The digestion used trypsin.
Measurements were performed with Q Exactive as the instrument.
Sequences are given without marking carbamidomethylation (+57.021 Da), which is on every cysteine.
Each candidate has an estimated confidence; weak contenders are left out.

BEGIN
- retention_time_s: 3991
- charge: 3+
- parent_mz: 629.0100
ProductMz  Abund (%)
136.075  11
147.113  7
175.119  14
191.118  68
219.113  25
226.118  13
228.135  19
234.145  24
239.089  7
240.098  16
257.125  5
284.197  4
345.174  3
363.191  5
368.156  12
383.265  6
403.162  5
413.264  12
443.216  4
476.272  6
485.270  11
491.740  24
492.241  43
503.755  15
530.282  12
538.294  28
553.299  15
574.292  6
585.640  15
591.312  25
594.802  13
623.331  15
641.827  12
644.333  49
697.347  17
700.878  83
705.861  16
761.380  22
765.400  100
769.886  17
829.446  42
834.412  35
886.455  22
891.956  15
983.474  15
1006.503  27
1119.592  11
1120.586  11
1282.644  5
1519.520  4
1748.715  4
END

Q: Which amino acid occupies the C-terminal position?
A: Arginine (R)

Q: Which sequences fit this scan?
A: INKEIVERPQQMLMR
How sure: 0.99

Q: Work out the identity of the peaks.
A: 175.119 y1 | 228.135 b2 | 485.270 b4 | 530.282 y8++ | 553.299 y13+++ | 591.312 y14+++ | 594.802 y9++ | 623.331 parent-NH3+++ | 644.333 y10++ | 700.878 y11++ | 765.400 y12++ | 829.446 y13++